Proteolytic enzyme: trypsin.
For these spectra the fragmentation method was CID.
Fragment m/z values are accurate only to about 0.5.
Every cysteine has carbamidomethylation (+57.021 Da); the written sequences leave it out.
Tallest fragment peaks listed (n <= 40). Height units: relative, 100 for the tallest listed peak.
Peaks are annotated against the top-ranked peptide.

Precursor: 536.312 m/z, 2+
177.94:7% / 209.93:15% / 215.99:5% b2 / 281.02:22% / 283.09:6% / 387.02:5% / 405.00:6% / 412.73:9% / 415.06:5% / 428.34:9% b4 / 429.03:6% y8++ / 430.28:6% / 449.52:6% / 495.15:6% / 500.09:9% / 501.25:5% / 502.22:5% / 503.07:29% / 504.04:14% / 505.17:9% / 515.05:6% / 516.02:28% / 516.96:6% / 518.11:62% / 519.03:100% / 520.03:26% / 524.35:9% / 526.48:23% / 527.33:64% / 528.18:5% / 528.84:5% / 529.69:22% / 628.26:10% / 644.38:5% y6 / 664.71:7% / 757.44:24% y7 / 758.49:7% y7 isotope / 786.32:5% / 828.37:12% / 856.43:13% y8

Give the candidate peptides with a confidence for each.
NTVLVDALAR [0.95]

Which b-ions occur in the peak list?
b2 and b4.